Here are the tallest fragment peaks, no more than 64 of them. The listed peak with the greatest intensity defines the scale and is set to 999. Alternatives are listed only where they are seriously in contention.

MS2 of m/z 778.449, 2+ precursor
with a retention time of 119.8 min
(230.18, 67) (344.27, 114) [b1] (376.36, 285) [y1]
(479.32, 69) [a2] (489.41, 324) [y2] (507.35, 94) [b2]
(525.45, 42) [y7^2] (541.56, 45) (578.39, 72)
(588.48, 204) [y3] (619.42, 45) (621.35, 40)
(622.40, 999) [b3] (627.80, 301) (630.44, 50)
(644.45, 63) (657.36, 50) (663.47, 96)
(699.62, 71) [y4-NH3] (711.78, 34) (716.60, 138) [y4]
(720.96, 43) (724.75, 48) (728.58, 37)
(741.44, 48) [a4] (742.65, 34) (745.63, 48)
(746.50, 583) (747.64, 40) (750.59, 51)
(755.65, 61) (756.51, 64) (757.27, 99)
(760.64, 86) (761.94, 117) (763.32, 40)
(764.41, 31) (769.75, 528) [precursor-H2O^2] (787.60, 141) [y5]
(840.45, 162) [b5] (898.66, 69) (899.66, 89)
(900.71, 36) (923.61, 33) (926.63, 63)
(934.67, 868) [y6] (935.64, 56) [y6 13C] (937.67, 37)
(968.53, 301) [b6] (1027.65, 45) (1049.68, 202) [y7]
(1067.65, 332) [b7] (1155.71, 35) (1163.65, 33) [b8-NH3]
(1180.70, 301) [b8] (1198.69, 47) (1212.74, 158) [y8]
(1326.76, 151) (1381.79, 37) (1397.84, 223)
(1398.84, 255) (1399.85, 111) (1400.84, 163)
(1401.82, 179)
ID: (+229.16)-NYDFAQVLK(+229.16)
Confidence: 0.99
PTMs: a TMT 6/10/11-plex tag on the N-terminus and a TMT 6/10/11-plex tag on K9
Chemical formula: C67[13C]8H116N14[15N]2O19
Intensity explained: 59%
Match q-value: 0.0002
Organism: Homo sapiens

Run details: Material from Homo sapiens was analysed. Sample details: run type: fraction series; strain: Jurkat; material: cells; health: T-cell acute lymphoblastic leukemia cell line; time: 4 hours; tmt channels: vehicle (DMSO) x3, ALV1 1 µM, ALV2 1 µM; fraction: 23. The protease used was trypsin. Mass spectrometer Orbitrap Fusion Lumos, fragmentation CID. The fragment scans are low resolution (about ±0.5 m/z).